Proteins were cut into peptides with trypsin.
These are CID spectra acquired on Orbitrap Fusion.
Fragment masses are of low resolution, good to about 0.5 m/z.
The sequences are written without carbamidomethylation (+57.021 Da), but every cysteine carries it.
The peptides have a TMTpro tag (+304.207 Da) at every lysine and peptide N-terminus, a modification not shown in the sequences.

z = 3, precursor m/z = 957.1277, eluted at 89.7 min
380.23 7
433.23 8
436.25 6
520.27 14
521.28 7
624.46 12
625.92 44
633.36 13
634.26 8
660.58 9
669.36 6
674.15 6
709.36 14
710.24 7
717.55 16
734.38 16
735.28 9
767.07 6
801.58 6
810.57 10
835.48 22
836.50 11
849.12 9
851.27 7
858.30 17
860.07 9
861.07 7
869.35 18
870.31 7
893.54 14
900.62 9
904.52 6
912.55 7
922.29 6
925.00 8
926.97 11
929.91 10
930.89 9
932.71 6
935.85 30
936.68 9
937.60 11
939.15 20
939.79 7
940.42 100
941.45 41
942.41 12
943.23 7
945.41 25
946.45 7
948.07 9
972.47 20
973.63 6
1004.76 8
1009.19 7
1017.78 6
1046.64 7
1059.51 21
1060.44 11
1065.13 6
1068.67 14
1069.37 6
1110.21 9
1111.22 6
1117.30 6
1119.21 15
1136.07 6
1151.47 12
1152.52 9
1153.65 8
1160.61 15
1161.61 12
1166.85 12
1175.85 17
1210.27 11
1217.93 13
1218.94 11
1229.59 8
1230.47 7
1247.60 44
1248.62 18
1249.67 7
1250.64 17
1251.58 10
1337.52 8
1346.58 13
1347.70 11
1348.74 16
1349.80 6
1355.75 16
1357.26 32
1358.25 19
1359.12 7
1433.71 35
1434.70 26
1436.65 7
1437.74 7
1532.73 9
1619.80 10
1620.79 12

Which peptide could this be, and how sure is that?
- MSGECAPNVSVSVSTSHTTISGGGSR: secure

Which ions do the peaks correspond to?
433.23: y5
520.27: y6
633.36: y7
734.38: y8
835.48: y9
972.47: y10
1059.51: y11
1160.61: y12
624.46: y13^2+
1346.58: y14
1433.71: y15
717.55: y15^2+
1532.73: y16
767.07: y16^2+
1619.80: y17
810.57: y17^2+
860.07: y18^2+
436.25: b1
709.36: b4
869.35: b5
940.42: b6
1151.47: b8
1250.64: b9
625.92: b9^2+
1337.52: b10
1436.65: b11
1068.67: b18^2+
1119.21: b19^2+
1175.85: b20^2+
1229.59: y13-H2O
801.58: y17-H2O^2+
1110.21: b19-H2O^2+
1210.27: b21-H2O^2+
1247.60: y13 or b22^2+
710.24: b4 13C
735.28: y8 13C
836.50: y9 13C
870.31: b5 13C
941.45: b6 13C
973.63: y10 13C
1060.44: y11 13C
1152.52: b8 13C
1161.61: y12 13C
1230.47: y13-H2O 13C
1251.58: b9 13C
1347.70: y14 13C
1434.70: y15 13C
1437.74: b11 13C
1620.79: y17 13C

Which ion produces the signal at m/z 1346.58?
At m/z 1346.58: y14, corresponding to the last 14 residues (VSTSHTTISGGGSR), charge 1+.

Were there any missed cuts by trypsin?
The peptide contains none.

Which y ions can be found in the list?
y5, y6, y7, y8, y9, y10, y11, y12, y13, y14, y15, y16, y17 and y18.

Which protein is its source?
Keratin, type II cytoskeletal 1 (KRT1, P04264), residues 493 to 518.